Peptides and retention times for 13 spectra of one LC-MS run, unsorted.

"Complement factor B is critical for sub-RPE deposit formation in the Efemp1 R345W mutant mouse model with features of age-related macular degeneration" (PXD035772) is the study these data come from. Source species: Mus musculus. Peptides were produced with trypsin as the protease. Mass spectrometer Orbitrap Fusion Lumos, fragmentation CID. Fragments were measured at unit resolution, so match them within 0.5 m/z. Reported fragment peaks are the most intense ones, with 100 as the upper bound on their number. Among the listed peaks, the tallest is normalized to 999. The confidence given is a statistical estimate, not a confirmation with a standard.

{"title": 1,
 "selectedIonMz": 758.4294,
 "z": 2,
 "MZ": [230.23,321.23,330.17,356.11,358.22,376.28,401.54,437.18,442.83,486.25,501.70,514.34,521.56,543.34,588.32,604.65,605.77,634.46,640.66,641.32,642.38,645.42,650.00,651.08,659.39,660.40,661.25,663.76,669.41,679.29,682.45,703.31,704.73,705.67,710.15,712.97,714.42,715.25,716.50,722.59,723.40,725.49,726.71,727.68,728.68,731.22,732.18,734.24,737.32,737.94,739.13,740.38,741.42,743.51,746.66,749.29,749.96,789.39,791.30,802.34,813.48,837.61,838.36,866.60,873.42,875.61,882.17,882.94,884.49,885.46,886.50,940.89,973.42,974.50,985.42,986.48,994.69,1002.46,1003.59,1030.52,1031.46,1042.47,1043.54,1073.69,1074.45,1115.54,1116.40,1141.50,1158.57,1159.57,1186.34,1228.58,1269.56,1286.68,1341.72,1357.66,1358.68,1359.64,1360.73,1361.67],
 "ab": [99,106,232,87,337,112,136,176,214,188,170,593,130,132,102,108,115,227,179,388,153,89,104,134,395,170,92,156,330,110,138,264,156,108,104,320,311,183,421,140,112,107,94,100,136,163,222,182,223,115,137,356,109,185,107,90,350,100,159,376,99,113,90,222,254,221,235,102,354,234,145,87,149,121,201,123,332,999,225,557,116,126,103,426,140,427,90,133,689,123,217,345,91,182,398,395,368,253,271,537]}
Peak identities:
m/z 514.34: y4
m/z 714.42: y6
m/z 813.48: y7
m/z 973.42: y8
m/z 1030.52: y9
m/z 1158.57: y10
m/z 358.22: b1
m/z 486.25: b2
m/z 543.34: b3
m/z 703.31: b4
m/z 802.34: b5
m/z 873.42: b6
m/z 1002.46: b7
m/z 1115.54: b8
m/z 1228.58: b9
m/z 1341.72: b10
m/z 985.42: b7-NH3
m/z 330.17: a1
m/z 715.25: y6 iso1
m/z 986.48: b7-NH3 iso1
m/z 1003.59: b7 iso1
m/z 1031.46: y9 iso1
m/z 1116.40: b8 iso1
m/z 1159.57: y10 iso1
Peptide candidates:
1. [TMT6plex]-QQGC[Carbamidomethyl]VAELLLR (near certain, 99%)
RT (min): 152.3

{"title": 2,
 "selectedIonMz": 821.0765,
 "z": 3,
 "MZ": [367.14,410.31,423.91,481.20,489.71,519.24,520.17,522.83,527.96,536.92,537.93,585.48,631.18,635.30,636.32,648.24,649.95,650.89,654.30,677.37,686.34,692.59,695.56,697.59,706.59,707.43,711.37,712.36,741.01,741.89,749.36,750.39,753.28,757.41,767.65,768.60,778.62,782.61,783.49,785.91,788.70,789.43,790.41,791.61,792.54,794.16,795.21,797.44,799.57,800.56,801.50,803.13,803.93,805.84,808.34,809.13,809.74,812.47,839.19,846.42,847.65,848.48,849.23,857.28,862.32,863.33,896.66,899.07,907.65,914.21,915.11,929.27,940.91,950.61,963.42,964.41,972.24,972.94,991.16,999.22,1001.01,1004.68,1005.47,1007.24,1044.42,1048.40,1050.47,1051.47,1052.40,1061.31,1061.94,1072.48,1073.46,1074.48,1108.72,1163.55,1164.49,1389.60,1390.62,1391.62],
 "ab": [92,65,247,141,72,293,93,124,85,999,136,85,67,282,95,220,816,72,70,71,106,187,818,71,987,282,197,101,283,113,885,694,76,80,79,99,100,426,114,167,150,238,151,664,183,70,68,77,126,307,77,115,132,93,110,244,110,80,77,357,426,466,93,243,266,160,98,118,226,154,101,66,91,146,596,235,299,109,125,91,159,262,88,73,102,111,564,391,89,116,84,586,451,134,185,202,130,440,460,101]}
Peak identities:
m/z 519.24: y5
m/z 648.24: y6
m/z 749.36: y7
m/z 862.32: y8
m/z 963.42: y9
m/z 1050.47: y10
m/z 1163.55: y11
m/z 1389.60: y13
m/z 695.56: y13^2
m/z 808.34: y15^2
m/z 914.21: y18^2
m/z 991.16: y20^2
m/z 367.14: b1
m/z 481.20: b3
m/z 635.30: b5
m/z 789.43: b7
m/z 846.42: b8
m/z 423.91: b8^2
m/z 1072.48: b10
m/z 536.92: b10^2
m/z 585.48: b11^2
m/z 649.95: b12^2
m/z 706.59: b13^2
m/z 800.56: b15^2
m/z 907.65: b17^2
m/z 972.24: b18^2
m/z 1108.72: b21^2
m/z 631.18: y6-NH3
m/z 741.01: b14-H2O^2
m/z 520.17: y5 iso1
m/z 636.32: b5 iso1
m/z 790.41: b7 iso1
m/z 863.33: y8 iso1
m/z 964.41: y9 iso1
m/z 1051.47: y10 iso1
m/z 1073.46: b10 iso1
m/z 1164.49: y11 iso1
m/z 1390.62: y13 iso1
Peptide candidates:
1. [TMT6plex]-HGGPGPGGPEPELSTITEGSEAR (near certain, 99%)
RT (min): 96.6

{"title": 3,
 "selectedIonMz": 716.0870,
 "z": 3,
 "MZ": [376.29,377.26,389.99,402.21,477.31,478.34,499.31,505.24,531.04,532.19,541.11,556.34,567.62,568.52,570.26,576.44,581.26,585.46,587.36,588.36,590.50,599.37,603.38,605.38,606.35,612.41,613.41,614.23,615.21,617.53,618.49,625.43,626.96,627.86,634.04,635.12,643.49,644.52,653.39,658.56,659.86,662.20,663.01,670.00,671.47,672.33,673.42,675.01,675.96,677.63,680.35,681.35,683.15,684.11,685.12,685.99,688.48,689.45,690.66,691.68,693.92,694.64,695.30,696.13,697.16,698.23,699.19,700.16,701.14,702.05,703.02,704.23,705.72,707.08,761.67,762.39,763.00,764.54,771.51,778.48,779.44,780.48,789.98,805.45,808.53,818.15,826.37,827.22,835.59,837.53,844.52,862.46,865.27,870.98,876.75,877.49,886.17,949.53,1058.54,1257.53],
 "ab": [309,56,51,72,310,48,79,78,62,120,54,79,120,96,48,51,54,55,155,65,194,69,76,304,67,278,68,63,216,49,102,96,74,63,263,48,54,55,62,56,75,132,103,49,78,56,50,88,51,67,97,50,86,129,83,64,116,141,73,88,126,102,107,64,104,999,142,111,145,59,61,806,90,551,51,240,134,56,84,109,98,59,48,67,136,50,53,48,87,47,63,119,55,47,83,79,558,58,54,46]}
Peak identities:
m/z 376.29: y1
m/z 477.31: y2
m/z 605.38: y3
m/z 805.45: y5
m/z 862.46: y6
m/z 949.53: y7
m/z 670.00: y12^2
m/z 499.31: b3
m/z 612.41: b4
m/z 808.53: b6
m/z 599.37: b11^2
m/z 771.51: b15^2
m/z 835.59: b16^2
m/z 886.17: b17^2
m/z 587.36: y3-H2O
m/z 844.52: y6-H2O
m/z 590.50: b11-H2O^2
m/z 634.04: b12-H2O^2
m/z 762.39: b15-H2O^2
m/z 377.26: y1 iso1
m/z 478.34: y2 iso1
m/z 606.35: y3 iso1
m/z 613.41: b4 iso1
Peptide candidates:
1. [TMT6plex]-GLVLPVGGSSTSGSLQTK[TMT6plex] (near certain, 99%)
RT (min): 158.7

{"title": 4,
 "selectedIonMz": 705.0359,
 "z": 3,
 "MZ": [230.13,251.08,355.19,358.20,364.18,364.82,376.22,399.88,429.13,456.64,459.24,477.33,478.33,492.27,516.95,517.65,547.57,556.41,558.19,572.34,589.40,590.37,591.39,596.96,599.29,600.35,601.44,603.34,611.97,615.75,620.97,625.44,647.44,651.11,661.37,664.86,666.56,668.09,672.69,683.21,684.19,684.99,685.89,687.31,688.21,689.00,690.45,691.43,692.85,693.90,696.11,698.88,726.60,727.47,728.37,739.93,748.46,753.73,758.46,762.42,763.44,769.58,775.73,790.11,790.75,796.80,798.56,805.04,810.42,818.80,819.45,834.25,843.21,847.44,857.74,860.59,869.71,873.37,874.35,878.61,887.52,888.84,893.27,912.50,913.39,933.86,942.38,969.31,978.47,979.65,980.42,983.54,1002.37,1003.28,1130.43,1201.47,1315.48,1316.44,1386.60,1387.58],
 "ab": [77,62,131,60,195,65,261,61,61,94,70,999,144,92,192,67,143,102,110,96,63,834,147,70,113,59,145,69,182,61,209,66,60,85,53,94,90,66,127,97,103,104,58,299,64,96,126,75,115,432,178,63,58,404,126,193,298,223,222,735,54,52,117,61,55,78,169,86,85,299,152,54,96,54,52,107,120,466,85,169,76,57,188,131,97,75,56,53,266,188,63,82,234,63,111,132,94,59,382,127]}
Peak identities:
m/z 376.22: y1
m/z 477.33: y2
m/z 590.37: y3
m/z 727.47: y4
m/z 364.18: y4^2
m/z 798.56: y5
m/z 399.88: y5^2
m/z 912.50: y6
m/z 983.54: y7
m/z 492.27: y7^2
m/z 556.41: y8^2
m/z 620.97: y9^2
m/z 843.21: y13^2
m/z 878.61: y14^2
m/z 429.13: b2
m/z 558.19: b3
m/z 687.31: b4
m/z 758.46: b5
m/z 873.37: b6
m/z 1002.37: b7
m/z 1130.43: b8
m/z 1201.47: b9
m/z 601.44: b9^2
m/z 1315.48: b10
m/z 1386.60: b11
m/z 693.90: b11^2
m/z 762.42: b12^2
m/z 818.80: b13^2
m/z 459.24: y2-H2O
m/z 572.34: y3-H2O
m/z 611.97: y9-H2O^2
m/z 684.99: b11-H2O^2
m/z 860.59: b14-H2O^2
m/z 478.33: y2 iso1
m/z 591.39: y3 iso1
m/z 688.21: b4 iso1
m/z 728.37: y4 iso1
m/z 874.35: b6 iso1
m/z 913.39: y6 iso1
m/z 1003.28: b7 iso1
m/z 1316.44: b10 iso1
m/z 1387.58: b11 iso1
Peptide candidates:
1. [TMT6plex]-QAEEADEQANAHLTK[TMT6plex] (near certain, 99%)
RT (min): 51.5

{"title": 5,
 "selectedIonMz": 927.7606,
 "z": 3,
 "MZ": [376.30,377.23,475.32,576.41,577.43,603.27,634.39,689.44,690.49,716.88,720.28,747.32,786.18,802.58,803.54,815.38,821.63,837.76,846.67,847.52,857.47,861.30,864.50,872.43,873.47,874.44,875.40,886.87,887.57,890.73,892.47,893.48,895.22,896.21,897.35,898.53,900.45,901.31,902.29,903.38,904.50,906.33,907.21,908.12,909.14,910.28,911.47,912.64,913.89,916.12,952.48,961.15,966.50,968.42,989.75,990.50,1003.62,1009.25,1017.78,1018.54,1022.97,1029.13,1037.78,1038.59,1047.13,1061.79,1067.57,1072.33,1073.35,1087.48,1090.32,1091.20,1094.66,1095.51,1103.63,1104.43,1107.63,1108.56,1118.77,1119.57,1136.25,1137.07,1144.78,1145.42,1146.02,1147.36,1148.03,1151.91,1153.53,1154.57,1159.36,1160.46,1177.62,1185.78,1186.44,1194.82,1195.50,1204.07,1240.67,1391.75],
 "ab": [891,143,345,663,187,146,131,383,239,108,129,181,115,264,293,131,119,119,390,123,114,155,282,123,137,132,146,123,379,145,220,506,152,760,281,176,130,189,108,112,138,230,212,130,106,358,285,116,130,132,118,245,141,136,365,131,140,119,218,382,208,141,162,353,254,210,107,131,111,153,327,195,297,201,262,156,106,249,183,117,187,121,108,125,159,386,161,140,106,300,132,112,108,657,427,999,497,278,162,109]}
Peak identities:
m/z 376.30: y1
m/z 475.32: y2
m/z 576.41: y3
m/z 689.44: y4
m/z 802.58: y5
m/z 846.67: y15^2
m/z 961.15: y18^2
m/z 989.75: y19^2
m/z 1061.79: y21^2
m/z 1118.77: y23^2
m/z 1147.36: y24^2
m/z 603.27: b6
m/z 861.30: b10
m/z 1047.13: b24^2
m/z 1103.63: b25^2
m/z 747.32: b8 or b18^2
m/z 1090.32: b13 or y22^2
m/z 377.23: y1 iso1
m/z 577.43: y3 iso1
Peptide candidates:
1. [Acetyl]-MEGEGGGSGGAGTSGDSGDGGEQLLTVK[TMT6plex] (near certain, 99%)
RT (min): 147.7

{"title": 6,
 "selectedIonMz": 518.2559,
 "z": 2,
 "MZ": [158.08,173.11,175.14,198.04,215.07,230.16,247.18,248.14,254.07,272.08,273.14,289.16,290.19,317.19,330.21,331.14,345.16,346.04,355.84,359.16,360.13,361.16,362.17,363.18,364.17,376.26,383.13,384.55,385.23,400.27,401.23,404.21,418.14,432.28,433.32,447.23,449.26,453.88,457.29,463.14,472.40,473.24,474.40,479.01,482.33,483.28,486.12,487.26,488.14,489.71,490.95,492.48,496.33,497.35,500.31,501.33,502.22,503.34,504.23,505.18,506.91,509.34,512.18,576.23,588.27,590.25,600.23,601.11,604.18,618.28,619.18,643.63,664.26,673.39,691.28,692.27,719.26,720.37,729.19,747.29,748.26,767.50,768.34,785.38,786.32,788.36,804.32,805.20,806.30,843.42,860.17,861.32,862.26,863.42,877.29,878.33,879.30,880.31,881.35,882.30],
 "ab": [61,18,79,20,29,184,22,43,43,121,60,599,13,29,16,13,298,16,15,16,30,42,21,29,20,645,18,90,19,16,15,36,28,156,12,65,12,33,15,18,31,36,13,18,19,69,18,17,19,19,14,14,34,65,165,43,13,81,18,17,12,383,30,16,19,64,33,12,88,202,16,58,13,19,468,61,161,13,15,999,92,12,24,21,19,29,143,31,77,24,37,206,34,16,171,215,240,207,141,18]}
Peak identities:
m/z 175.14: y1
m/z 289.16: y3
m/z 418.14: y4
m/z 604.18: y5
m/z 691.28: y6
m/z 345.16: b1
m/z 432.28: b2
m/z 618.28: b3
m/z 747.29: b4
m/z 804.32: b5
m/z 861.32: b6
m/z 158.08: y1-NH3
m/z 215.07: y2-NH3
m/z 272.08: y3-NH3
m/z 600.23: b3-H2O
m/z 843.42: b6-H2O
m/z 317.19: a1
m/z 404.21: a2
m/z 590.25: a3
m/z 509.34: precursor-H2O^2
m/z 433.32: b2 iso1
m/z 601.11: b3-H2O iso1
m/z 619.18: b3 iso1
m/z 692.27: y6 iso1
m/z 748.26: b4 iso1
m/z 805.20: b5 iso1
m/z 862.26: b6 iso1
Peptide candidates:
1. [TMT6plex]-DSWEGGR (near certain, 98%)
RT (min): 29.2

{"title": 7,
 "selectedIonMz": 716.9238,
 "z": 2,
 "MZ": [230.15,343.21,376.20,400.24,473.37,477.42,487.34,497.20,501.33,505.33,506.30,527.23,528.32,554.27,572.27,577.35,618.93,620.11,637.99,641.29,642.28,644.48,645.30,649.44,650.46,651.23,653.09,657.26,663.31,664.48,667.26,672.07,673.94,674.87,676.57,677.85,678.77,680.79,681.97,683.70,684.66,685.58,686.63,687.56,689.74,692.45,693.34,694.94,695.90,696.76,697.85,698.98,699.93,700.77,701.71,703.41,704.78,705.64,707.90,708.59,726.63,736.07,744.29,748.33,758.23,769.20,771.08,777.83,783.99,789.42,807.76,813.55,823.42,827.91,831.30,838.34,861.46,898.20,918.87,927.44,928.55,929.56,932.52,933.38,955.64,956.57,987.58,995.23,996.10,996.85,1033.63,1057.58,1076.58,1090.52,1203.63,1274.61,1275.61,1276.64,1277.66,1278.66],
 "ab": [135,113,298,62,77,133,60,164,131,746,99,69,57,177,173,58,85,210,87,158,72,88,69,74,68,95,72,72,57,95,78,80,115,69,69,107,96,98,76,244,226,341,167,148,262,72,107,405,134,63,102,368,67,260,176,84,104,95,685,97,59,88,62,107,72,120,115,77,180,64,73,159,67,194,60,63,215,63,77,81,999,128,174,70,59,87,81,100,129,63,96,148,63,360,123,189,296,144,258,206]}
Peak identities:
m/z 376.20: y1
m/z 505.33: y2
m/z 748.33: y4
m/z 861.46: y5
m/z 932.52: y6
m/z 1033.63: y7
m/z 1090.52: y8
m/z 343.21: b1
m/z 400.24: b2
m/z 501.33: b3
m/z 572.27: b4
m/z 685.58: b5
m/z 813.55: b6
m/z 928.55: b7
m/z 1057.58: b8
m/z 487.34: y2-H2O
m/z 554.27: b4-H2O
m/z 473.37: a3
m/z 707.90: precursor-H2O^2
m/z 506.30: y2 iso1
m/z 686.63: b5 iso1
m/z 929.56: b7 iso1
m/z 933.38: y6 iso1
Peptide candidates:
1. [TMT6plex]-LGTALQDEK[TMT6plex] (near certain, 99%)
RT (min): 103.2

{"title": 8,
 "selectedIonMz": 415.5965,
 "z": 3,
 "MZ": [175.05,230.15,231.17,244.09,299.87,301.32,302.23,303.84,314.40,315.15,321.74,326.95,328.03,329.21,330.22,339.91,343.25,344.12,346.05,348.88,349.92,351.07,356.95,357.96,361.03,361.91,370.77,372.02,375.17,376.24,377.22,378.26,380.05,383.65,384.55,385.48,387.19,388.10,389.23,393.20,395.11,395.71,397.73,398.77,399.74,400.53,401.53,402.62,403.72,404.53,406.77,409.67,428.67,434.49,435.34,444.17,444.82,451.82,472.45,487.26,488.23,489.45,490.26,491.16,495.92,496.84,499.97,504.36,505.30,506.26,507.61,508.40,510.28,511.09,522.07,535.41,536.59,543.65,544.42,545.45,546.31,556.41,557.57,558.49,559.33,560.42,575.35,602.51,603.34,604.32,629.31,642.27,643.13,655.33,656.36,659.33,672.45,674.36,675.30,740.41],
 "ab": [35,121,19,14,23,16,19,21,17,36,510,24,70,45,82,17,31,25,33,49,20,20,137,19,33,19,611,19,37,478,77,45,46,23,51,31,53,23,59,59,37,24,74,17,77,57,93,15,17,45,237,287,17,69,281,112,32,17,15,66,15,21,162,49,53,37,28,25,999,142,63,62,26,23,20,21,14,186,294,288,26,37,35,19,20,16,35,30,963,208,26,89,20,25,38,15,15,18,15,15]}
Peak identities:
m/z 376.24: y1
m/z 544.42: y3
m/z 370.77: y5^2
m/z 505.30: b2
m/z 409.67: precursor-H2O^3
m/z 506.26: b2 iso1
Peptide candidates:
1. [TMT6plex]-FQPVPAK[TMT6plex] (very likely, 90%)
RT (min): 96.6

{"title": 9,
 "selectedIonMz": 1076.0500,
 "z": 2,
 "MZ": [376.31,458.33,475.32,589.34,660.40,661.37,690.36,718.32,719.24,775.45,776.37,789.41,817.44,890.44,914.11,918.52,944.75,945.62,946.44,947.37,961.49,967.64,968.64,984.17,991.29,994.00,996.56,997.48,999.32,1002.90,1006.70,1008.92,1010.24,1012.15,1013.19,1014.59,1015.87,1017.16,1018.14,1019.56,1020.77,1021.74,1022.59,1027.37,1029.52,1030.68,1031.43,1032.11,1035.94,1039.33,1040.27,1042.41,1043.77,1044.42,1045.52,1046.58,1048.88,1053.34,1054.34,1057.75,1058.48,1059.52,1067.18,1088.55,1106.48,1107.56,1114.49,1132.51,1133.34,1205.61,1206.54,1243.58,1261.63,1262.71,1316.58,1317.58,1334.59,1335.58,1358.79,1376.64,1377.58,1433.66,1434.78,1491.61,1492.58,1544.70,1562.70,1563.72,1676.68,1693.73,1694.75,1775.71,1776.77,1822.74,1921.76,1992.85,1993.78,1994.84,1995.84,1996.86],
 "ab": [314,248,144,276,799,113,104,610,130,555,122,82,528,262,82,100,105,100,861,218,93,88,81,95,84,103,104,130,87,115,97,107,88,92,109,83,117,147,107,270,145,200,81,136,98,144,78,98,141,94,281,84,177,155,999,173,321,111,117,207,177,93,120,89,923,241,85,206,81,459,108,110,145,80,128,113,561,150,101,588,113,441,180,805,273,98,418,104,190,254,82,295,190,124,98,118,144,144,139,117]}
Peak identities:
m/z 376.31: y1
m/z 475.32: y2
m/z 660.40: y4
m/z 775.45: y5
m/z 890.44: y6
m/z 1019.56: y7
m/z 1106.48: y8
m/z 1205.61: y9
m/z 1334.59: y10
m/z 1433.66: y11
m/z 1562.70: y12
m/z 1693.73: y13
m/z 1822.74: y14
m/z 718.32: b4
m/z 817.44: b5
m/z 946.44: b6
m/z 1045.52: b7
m/z 1132.51: b8
m/z 1261.63: b9
m/z 1376.64: b10
m/z 1491.61: b11
m/z 1676.68: b13
m/z 1775.71: b14
m/z 1088.55: y8-H2O
m/z 1316.58: y10-H2O
m/z 1114.49: b8-H2O
m/z 1243.58: b9-H2O
m/z 690.36: a4
m/z 789.41: a5
m/z 918.52: a6
m/z 458.33: b2 or y2-NH3
m/z 589.34: y3 or b3
m/z 1544.70: b12-H2O or y12-H2O
m/z 1067.18: precursor-H2O^2
m/z 661.37: y4 iso1
m/z 719.24: b4 iso1
m/z 776.37: y5 iso1
m/z 947.37: b6 iso1
m/z 1046.58: b7 iso1
m/z 1107.56: y8 iso1
m/z 1133.34: b8 iso1
m/z 1206.54: y9 iso1
m/z 1262.71: b9 iso1
m/z 1335.58: y10 iso1
m/z 1377.58: b10 iso1
m/z 1434.78: y11 iso1
m/z 1492.58: b11 iso1
m/z 1563.72: y12 iso1
m/z 1694.75: y13 iso1
m/z 1776.77: b14 iso1
Peptide candidates:
1. [TMT6plex]-VEMEVEVSEDDANVK[TMT6plex] (near certain, 99%)
RT (min): 142.8

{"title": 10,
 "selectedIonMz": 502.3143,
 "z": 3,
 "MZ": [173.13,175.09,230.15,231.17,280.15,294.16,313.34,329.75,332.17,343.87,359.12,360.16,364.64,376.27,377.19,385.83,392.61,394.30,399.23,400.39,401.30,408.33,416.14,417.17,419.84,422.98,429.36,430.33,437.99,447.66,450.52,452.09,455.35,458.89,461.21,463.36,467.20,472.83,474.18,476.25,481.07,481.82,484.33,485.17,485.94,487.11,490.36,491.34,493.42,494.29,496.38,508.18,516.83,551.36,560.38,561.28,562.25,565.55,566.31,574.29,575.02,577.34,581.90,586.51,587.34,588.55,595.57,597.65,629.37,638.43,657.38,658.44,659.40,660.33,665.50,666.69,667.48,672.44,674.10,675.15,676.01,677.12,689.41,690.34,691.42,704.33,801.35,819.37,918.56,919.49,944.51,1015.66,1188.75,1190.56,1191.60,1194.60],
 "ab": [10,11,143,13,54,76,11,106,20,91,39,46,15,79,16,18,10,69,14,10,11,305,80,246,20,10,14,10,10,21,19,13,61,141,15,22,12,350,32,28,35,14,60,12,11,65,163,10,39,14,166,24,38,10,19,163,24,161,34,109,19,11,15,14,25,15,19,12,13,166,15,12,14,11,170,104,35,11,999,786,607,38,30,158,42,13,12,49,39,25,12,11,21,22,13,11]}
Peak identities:
m/z 376.27: y1
m/z 490.36: y2
m/z 561.28: y3
m/z 690.34: y4
m/z 819.37: y5
m/z 918.56: y6
m/z 587.34: b1
m/z 294.16: b1^2
m/z 343.87: b2^2
m/z 408.33: b3^2
m/z 472.83: b4^2
m/z 508.18: b5^2
m/z 565.55: b6^2
m/z 496.38: precursor-H2O^3
m/z 377.19: y1 iso1
m/z 491.34: y2 iso1
m/z 562.25: y3 iso1
m/z 691.42: y4 iso1
m/z 919.49: y6 iso1
Peptide candidates:
1. [TMT6plex]-K[TMT6plex]VEEANK[TMT6plex] (near certain, 99%)
RT (min): 29.8

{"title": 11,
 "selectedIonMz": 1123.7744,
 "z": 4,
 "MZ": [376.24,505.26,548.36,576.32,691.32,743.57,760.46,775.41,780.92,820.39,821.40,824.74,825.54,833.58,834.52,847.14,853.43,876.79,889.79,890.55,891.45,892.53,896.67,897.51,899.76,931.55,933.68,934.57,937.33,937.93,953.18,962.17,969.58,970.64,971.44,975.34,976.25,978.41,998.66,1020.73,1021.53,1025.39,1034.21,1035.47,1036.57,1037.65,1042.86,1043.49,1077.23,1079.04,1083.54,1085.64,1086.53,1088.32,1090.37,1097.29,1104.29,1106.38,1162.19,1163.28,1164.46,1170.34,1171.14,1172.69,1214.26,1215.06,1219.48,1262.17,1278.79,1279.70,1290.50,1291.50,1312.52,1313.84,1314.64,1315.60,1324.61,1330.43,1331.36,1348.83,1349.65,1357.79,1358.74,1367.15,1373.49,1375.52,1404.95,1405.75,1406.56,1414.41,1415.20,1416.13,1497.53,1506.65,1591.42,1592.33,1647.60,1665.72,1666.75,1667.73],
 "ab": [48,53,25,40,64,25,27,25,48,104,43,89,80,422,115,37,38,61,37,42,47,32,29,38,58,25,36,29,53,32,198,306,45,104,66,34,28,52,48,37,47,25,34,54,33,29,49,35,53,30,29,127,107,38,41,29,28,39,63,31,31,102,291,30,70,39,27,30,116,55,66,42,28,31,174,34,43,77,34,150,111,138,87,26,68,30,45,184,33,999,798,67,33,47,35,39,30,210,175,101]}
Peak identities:
m/z 376.24: y1
m/z 505.26: y2
m/z 576.32: y3
m/z 691.32: y4
m/z 820.39: y5
m/z 891.45: y6
m/z 978.41: y7
m/z 1035.47: y8
m/z 1665.72: y14
m/z 833.58: y14^2
m/z 970.64: b14^2
m/z 1085.64: b16^2
m/z 1170.34: b18^2
m/z 1278.79: b20^2
m/z 1357.79: b22^2
m/z 1414.41: b23^2
m/z 1591.42: b27^2
m/z 1348.83: b22-H2O^2
m/z 821.40: y5 iso1
m/z 892.53: y6 iso1
m/z 1036.57: y8 iso1
m/z 1666.75: y14 iso1
Peptide candidates:
1. [TMT6plex]-LEDQM[Oxidation]QEDREEGSFTEGLSEASLPSGLM[Oxidation]EGSAEDAEK[TMT6plex] (very likely, 90%)
RT (min): 169.8

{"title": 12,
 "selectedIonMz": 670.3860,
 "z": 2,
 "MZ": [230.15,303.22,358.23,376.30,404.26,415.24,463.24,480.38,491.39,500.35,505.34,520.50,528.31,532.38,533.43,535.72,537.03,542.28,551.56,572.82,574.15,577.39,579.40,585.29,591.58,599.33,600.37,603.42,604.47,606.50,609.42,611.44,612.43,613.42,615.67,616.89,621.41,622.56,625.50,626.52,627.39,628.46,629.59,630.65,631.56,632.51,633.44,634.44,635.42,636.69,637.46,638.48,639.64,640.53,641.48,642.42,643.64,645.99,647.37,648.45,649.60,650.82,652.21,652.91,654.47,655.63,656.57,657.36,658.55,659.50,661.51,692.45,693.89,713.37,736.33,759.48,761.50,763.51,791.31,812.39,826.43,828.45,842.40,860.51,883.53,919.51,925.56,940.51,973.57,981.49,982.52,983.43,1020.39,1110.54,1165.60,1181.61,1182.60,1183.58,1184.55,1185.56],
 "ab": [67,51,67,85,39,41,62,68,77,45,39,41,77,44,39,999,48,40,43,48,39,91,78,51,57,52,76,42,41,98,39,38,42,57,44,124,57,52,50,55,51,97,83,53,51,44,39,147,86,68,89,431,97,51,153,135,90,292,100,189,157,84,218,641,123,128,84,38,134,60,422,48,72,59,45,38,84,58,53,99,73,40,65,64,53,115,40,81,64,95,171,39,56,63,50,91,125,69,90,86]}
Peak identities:
m/z 303.22: y3
m/z 812.39: y10
m/z 925.56: y11
m/z 982.52: y12
m/z 358.23: b1
m/z 415.24: b2
m/z 528.31: b3
m/z 585.29: b4
m/z 713.37: b6
m/z 826.43: b7
m/z 883.53: b8
m/z 940.51: b9
m/z 1165.60: b12
m/z 638.48: b5-H2O
m/z 500.35: a3
m/z 628.46: a5
m/z 661.51: precursor-H2O^2
m/z 639.64: b5-H2O iso1
m/z 983.43: y12 iso1
Peptide candidates:
1. [TMT6plex]-QGLGAGLGGPGAR (near certain, 99%)
RT (min): 67.3

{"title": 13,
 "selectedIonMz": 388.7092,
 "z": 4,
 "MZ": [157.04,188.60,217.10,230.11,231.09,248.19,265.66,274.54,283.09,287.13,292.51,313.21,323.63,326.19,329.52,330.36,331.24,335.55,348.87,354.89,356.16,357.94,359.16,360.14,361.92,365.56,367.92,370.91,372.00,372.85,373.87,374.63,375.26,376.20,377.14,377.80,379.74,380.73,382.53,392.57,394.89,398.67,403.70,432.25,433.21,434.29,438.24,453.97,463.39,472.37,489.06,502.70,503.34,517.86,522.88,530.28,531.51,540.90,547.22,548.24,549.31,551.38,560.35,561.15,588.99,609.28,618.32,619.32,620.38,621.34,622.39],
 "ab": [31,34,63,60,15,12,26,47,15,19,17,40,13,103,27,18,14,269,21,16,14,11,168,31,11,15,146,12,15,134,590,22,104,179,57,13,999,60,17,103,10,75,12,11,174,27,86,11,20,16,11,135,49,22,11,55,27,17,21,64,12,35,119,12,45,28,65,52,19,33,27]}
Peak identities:
m/z 376.20: y1
m/z 433.21: y2
m/z 548.24: y3
m/z 359.16: b1
m/z 609.28: b3
m/z 373.87: b4^2
m/z 438.24: b5^2
m/z 502.70: b6^2
m/z 335.55: b6^3
m/z 560.35: b7^2
m/z 530.28: y3-H2O
m/z 360.14: b1 iso1
m/z 377.14: y1 iso1
m/z 434.29: y2 iso1
m/z 549.31: y3 iso1
Peptide candidates:
1. [TMT6plex]-EIHHEEDGK[TMT6plex] (near certain, 99%)
RT (min): 12.7